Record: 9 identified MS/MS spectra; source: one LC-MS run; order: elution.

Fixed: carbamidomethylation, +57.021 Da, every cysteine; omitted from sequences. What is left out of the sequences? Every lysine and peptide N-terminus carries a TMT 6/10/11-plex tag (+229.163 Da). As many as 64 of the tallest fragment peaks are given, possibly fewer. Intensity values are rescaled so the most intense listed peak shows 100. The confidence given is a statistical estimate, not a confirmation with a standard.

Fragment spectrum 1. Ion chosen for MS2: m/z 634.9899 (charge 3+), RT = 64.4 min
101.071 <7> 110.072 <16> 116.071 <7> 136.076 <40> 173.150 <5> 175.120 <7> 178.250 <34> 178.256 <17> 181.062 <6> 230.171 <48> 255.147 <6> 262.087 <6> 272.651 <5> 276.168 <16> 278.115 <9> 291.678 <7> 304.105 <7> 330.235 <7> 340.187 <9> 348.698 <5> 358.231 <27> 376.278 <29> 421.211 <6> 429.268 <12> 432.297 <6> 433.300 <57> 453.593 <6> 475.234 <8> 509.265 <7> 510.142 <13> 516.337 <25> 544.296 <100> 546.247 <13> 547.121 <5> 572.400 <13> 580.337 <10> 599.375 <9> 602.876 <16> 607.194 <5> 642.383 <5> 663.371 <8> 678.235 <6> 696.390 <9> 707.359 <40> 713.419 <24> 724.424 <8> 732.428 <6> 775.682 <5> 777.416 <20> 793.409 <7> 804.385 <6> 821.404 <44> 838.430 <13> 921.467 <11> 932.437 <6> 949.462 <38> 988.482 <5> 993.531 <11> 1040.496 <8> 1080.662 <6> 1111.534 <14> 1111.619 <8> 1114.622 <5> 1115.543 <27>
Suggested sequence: QADYNQLNM[Oxidation]M[Oxidation]GK - 0.99
Species: Desulfitobacterium hafniense
Order not fixed by the main ion series: N8-M9
Annotated peaks:
imm(Q)	101.071
imm(Y)	136.076
cleaved tag	230.171
NM[Oxidation] internal	262.087
YN internal	278.115
a1	330.235
b1	358.231
y1	376.278
y5^2	421.211
b2	429.268
y2	433.300
y3-CH4SO	516.337
b3	544.296
y3	580.337
y4-CH4SO	663.371
b4	707.359
y5-CH4SO	777.416
a5	793.409
b5-NH3	804.385
b5	821.404
a6	921.467
b6-NH3	932.437
b6	949.462

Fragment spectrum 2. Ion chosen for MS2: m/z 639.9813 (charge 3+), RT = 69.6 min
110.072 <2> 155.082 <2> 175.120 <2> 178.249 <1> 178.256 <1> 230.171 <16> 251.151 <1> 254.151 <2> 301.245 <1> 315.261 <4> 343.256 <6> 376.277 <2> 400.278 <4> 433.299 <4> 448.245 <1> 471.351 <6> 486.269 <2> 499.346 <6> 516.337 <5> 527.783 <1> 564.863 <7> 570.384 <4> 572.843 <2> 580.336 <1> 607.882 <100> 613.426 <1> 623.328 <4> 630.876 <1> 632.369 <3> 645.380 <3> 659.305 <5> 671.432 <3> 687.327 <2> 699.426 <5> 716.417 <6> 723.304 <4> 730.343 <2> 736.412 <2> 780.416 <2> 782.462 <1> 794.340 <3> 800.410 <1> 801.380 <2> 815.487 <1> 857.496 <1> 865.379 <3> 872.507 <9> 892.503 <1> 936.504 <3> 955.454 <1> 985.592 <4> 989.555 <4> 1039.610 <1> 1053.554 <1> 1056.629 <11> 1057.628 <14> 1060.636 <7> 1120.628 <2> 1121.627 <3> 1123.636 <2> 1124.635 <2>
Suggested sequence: AM[Oxidation]CDAAPGVIHLM[Oxidation]DR - 0.90
Species: Desulfitobacterium hafniense
Order not fixed by the main ion series: A1-M2, C3-D4, P7-V9, H11-D14
Annotated peaks:
imm(H)	110.072
y1	175.120
cleaved tag	230.171
b2	448.245
y4-CH4SO	486.269
y5-CH4SO	623.328
b4-CH4SO	659.305
y5	687.327
b4	723.304
b5-CH4SO	730.343
y6-CH4SO	736.412
b5	794.340
y6	800.410
b6-CH4SO	801.380
b6	865.379
y8-CH4SO	892.503
b8-CH4SO	955.454
y9-CH4SO	989.555
y9	1053.554

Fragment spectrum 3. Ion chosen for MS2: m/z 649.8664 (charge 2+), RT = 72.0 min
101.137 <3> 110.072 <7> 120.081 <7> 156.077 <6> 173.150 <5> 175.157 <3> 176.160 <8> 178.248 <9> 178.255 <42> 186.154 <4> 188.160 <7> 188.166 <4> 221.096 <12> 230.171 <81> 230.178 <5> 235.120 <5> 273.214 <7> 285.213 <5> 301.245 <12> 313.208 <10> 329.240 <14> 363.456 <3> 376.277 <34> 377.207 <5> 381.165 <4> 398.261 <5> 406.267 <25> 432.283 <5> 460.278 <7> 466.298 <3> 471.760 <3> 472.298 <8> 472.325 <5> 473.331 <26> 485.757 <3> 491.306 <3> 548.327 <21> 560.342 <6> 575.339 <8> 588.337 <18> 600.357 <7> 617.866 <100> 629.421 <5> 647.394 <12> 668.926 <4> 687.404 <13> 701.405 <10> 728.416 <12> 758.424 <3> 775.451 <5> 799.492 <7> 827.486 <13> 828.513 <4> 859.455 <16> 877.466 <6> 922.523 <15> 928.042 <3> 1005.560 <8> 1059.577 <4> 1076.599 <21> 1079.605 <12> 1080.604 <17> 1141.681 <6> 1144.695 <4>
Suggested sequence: M[Oxidation]FQVGDK - 0.90
Order not fixed by the main ion series: none
Annotated peaks:
imm(F)	120.081
cleaved tag	230.171
y1	376.277
b1	377.207
b2-CH4SO	460.278
y2	491.306
y3	548.327
b3-CH4SO	588.337
precursor-CH4SO^2	617.866
y4	647.394
b4-CH4SO	687.404
y5-NH3	758.424
y5	775.451
b6-CH4SO	859.455
y6	922.523

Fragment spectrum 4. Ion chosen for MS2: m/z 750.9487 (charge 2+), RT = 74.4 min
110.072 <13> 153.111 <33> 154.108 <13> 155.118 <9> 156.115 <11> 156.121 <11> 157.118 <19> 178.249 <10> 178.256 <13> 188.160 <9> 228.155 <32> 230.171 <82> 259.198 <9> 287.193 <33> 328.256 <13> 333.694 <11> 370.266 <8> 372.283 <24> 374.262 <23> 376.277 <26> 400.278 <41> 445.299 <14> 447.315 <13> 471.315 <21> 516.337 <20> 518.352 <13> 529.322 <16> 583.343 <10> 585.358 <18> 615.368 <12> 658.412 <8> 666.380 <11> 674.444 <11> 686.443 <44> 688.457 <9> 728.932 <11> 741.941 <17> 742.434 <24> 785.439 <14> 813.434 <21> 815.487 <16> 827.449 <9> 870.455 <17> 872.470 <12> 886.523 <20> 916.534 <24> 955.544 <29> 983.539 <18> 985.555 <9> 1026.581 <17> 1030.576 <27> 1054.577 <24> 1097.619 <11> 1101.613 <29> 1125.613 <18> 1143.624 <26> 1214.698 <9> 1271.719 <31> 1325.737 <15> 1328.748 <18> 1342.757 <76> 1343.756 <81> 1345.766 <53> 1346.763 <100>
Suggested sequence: SLGQPDALNK - 0.90
Species: Desulfitobacterium hafniense
Order not fixed by the main ion series: S1-Q4, P5-D6, A7-N9
Annotated peaks:
cleaved tag	230.171
y1	376.277
b4	615.368
y4	674.444
precursor-H2O^2	741.941
precursor-NH3^2	742.434
b6	827.449
y6	886.523
y8-NH3	1054.577
a9	1097.619
b9	1125.613

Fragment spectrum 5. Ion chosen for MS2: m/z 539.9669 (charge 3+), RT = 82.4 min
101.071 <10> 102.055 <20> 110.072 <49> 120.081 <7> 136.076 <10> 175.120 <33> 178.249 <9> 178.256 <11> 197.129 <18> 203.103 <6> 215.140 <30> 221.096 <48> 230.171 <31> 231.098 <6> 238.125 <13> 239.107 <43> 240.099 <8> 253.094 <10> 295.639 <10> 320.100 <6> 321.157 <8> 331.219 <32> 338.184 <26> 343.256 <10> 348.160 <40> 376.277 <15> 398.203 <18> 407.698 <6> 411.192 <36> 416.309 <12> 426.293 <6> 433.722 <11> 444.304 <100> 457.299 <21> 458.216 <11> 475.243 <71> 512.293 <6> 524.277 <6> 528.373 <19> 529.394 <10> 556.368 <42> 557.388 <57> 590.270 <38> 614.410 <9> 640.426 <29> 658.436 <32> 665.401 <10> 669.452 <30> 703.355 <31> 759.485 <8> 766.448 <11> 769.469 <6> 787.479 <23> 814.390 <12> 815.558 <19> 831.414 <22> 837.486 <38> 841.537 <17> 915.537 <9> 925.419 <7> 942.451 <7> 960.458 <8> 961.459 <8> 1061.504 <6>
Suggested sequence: TLLTEQLDHYR - 0.99
Species: Desulfitobacterium hafniense
Order not fixed by the main ion series: none
Annotated peaks:
imm(Q)	101.071
imm(E)	102.055
imm(H)	110.072
imm(Y)	136.076
y1	175.120
LT-H2O internal	197.129
TE-CO internal	203.103
LT internal	215.140
cleaved tag	230.171
TE internal	231.098
y3^2	238.125
DH internal	253.094
y4^2	295.639
y2-NH3	321.157
b1	331.219
y2	338.184
y6-NH3^2	407.698
a2	416.309
b2-H2O	426.293
b2	444.304
y3-NH3	458.216
y3	475.243
a3	529.394
b3	557.388
y4	590.270
b4-H2O	640.426
b4	658.436
y5	703.355
a5	759.485
b5-H2O	769.469
b5	787.479
y6-NH3	814.390
y6	831.414
b6	915.537
y7-H2O	942.451
y7	960.458
y7 13C	961.459
y8	1061.504

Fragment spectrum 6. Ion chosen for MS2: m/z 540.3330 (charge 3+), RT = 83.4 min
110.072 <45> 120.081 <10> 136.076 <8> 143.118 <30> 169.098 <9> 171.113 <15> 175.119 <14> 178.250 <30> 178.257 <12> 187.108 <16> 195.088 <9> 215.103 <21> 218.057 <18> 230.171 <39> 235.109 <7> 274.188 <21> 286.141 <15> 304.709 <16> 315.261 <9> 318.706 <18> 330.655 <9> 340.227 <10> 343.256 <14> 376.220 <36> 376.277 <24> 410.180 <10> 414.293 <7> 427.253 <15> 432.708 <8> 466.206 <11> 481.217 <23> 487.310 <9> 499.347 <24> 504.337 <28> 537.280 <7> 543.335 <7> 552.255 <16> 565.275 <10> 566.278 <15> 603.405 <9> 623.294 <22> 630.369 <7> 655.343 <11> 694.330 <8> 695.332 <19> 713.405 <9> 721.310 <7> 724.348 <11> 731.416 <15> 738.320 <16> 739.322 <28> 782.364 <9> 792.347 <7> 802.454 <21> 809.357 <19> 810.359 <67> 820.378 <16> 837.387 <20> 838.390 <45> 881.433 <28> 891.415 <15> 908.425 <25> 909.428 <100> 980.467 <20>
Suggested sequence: LAESTALTVQK - 0.90
Species: Desulfitobacterium hafniense
Order not fixed by the main ion series: L7-T8
Annotated peaks:
cleaved tag	230.171
a1	315.261
b1	343.256
y1	376.277
b2	414.293
y2-NH3	487.310
y2	504.337
b3	543.335
y3	603.405
b4	630.369
b5-H2O	713.405
b5	731.416
b6	802.454

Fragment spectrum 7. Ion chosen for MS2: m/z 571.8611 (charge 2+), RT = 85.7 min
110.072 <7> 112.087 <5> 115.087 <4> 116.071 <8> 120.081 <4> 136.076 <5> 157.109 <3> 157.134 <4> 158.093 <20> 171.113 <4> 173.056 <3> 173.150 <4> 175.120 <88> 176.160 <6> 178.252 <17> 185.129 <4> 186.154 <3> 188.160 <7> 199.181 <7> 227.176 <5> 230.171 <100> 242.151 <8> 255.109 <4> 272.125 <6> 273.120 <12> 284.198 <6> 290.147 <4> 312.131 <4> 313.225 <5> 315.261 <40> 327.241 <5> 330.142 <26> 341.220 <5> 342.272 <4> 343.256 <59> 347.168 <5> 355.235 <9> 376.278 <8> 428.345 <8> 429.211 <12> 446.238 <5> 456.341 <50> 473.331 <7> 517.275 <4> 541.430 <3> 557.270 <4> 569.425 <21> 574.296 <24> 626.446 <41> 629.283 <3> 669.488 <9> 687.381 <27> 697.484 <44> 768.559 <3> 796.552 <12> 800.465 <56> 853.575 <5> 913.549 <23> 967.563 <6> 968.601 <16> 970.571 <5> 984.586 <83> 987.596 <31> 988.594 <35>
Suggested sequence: IIIGAVGDR - 0.99
Species: Desulfitobacterium hafniense
Order not fixed by the main ion series: none
Annotated peaks:
imm(R-NH3)	112.087
y1-H2O	157.109
y1-NH3	158.093
IG internal	171.113
GD internal	173.056
y1	175.120
II-CO internal	199.181
II internal	227.176
cleaved tag	230.171
IGA internal	242.151
VGD internal	272.125
y2-NH3	273.120
IIG internal	284.198
y2	290.147
a1	315.261
y3-NH3	330.142
IGAV internal	341.220
b1	343.256
y3	347.168
IIGA internal	355.235
a2	428.345
y4-NH3	429.211
y4	446.238
b2	456.341
y5	517.275
a3	541.430
y6-NH3	557.270
b3	569.425
y6	574.296
b4	626.446
a5	669.488
y7	687.381
b5	697.484
a6	768.559
b6	796.552
y8	800.465
b7	853.575
b8	968.601

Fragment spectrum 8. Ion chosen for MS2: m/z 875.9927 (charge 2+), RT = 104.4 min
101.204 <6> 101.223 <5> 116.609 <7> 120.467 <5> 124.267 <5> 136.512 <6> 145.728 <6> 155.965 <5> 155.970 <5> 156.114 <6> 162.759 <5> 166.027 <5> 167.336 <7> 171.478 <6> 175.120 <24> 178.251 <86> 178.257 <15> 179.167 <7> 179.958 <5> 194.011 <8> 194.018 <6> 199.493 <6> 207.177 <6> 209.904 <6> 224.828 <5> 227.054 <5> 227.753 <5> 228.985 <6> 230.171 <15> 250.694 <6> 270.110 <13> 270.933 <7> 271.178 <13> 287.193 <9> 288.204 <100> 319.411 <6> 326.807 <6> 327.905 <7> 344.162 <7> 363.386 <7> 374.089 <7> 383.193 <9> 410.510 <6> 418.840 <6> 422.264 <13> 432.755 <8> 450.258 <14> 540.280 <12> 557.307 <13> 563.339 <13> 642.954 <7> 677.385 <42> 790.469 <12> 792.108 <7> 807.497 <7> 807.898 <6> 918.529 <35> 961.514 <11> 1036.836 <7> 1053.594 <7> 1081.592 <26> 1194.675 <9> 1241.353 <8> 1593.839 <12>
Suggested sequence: GYLNLQYLPGDIR - 0.99
Species: Desulfitobacterium hafniense
Order not fixed by the main ion series: P9-D11
Annotated peaks:
y1	175.120
cleaved tag	230.171
PGD internal	270.110
y2-NH3	271.178
b1	287.193
y2	288.204
LPGD internal	383.193
a2	422.264
b2	450.258
y5-NH3	540.280
y5	557.307
b3	563.339
b4	677.385
b5	790.469
b6	918.529
y8	961.514
a7	1053.594
b7	1081.592
b8	1194.675

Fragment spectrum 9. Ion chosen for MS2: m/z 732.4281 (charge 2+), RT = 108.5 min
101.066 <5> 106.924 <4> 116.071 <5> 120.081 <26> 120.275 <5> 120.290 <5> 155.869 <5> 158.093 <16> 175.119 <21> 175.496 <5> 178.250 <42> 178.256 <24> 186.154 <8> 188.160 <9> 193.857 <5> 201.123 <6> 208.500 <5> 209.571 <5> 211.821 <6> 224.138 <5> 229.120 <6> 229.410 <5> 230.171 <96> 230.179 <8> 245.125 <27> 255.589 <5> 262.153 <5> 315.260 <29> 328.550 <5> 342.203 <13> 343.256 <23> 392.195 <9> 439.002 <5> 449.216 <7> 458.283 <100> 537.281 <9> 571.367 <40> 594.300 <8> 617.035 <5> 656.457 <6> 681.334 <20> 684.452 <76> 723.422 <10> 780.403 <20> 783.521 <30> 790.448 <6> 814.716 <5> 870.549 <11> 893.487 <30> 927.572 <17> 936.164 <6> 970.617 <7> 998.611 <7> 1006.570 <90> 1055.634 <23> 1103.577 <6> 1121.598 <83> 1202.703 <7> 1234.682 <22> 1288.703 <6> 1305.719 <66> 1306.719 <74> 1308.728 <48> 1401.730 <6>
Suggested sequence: IDLLVSGAGFSR - 0.99
Species: Desulfitobacterium hafniense
Order not fixed by the main ion series: none
Annotated peaks:
imm(F)	120.081
y1-NH3	158.093
y1	175.119
DL-CO internal	201.123
DL internal	229.120
cleaved tag	230.171
y2-NH3	245.125
y2	262.153
a1	315.260
DLL internal	342.203
b1	343.256
y3-NH3	392.195
y4-NH3	449.216
b2	458.283
y5	537.281
b3	571.367
y6	594.300
a4	656.457
y7	681.334
b4	684.452
precursor-H2O^2	723.422
y8	780.403
b5	783.521
b6	870.549
y9	893.487
b7	927.572
a8	970.617
b8	998.611
y10	1006.570
b9	1055.634
y11	1121.598
b10	1202.703

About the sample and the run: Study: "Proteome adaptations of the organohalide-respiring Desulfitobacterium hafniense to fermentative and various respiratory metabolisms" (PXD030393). This sample is of Desulfitobacterium hafniense DCB-2 origin. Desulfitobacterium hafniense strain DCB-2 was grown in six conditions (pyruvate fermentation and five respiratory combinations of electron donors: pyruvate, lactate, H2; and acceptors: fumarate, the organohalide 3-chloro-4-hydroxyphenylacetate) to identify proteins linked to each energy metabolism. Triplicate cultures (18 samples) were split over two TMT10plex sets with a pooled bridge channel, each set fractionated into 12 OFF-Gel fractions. The peptides come from proteins digested with trypsin. Fragment spectra were generated by HCD and measured on Orbitrap Fusion Lumos.